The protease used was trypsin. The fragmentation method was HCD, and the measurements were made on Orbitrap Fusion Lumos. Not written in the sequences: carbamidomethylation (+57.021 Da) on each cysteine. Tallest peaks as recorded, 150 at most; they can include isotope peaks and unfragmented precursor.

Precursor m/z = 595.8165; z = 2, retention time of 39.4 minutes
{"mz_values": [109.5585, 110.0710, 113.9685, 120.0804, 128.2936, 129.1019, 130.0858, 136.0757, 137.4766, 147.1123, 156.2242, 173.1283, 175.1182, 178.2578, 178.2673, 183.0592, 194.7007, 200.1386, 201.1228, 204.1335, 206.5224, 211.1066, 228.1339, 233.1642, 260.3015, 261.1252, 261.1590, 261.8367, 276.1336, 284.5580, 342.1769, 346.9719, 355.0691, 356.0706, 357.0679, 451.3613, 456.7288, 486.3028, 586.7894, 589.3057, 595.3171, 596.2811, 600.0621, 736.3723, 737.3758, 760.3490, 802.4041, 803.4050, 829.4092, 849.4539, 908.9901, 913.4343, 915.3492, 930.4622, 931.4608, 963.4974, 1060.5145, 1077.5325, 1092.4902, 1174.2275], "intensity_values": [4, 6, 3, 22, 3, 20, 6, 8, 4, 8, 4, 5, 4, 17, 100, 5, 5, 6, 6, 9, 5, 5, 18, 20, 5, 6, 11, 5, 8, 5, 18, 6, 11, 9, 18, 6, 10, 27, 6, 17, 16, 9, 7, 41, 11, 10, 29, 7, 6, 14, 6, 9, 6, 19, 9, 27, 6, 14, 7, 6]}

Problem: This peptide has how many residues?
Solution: 10 residues.

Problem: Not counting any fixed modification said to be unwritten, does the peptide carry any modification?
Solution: No, none to report.

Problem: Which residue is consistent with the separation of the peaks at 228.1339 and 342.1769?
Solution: The residue mass of asparagine (N) is 114.0429, which matches the gap of 114.0430.

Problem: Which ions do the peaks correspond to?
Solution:
  175.1182 y1 +R
  589.3057 y5
  736.3723 y6 +F
  849.4539 y7 +L
  963.4974 y8 +N
  1077.5325 y9 +N
  228.1339 b2 +IN
  342.1769 b3 +N
  1060.5145 y9-NH3
  211.1066 b2-NH3
  200.1386 a2
  120.0804 imm F
  737.3758 y6 isotope

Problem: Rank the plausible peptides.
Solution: INNLFNTQAR
How sure: 99%

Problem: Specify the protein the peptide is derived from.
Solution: Sphingomyelin phosphodiesterase 3 (SMPD3, A0A096NPI5, Papio anubis), residues 141 to 150.